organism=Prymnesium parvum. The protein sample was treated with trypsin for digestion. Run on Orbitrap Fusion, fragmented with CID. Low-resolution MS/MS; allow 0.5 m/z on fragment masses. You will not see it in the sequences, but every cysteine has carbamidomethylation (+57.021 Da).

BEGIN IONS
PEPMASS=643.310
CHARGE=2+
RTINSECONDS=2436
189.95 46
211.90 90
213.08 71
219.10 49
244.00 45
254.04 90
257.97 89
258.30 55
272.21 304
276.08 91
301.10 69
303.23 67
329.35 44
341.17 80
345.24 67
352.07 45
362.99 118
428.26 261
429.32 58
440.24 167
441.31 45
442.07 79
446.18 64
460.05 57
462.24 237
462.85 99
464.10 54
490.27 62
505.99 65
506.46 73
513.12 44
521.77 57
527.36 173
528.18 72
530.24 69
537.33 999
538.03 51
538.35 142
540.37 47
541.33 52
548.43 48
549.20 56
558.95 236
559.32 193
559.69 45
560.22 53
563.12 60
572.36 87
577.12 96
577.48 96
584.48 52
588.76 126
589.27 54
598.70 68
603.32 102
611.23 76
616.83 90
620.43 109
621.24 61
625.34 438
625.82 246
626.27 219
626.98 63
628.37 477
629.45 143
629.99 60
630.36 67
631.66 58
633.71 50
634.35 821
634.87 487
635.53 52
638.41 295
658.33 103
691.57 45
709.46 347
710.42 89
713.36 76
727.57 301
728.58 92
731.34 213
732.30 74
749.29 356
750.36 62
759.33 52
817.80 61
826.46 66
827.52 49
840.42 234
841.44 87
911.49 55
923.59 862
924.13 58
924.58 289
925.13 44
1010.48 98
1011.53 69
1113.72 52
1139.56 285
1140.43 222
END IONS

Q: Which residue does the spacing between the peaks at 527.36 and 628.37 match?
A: Taking the difference yields 101.01, in agreement with threonine (T), residue mass 101.05.

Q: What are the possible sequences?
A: (fo)-SCSPVVTVSGHK
Confidence: 85%
Alternative assignments: other, probability 15%

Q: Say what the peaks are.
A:
y9+ 923.59
p-H2O++ 634.35
y6+ 628.37
y7+ 727.57
b11+ 1139.56
y4+ 428.26
y9++ 462.24
b8-H2O+ 840.42
b11+ iso1 1140.43
b5+ 559.32
y5+ 527.36
y6+ iso1 629.45
b6+ 658.33
y10+ 1010.48
y7+ iso1 728.58
b2+ 276.08
b8-H2O+ iso1 841.44
y3+ 341.17
y5+ iso1 528.18
y10+ iso1 1011.53
y8+ 826.46
y4+ iso1 429.32
b5-H2O+ 541.33
b7+ 759.33

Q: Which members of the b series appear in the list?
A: b2, b5, b6, b7 and b11.

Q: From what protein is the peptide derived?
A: Uncharacterized protein (AB1Y20_008652, A0AB34IRS2), residues 262 to 273; it is shared, with other genes numbering 7.

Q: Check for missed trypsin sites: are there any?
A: Count: 0.

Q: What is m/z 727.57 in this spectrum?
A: The m/z 727.57 peak is y7+, meaning the last 7 residues (VTVSGHK), charge 1+.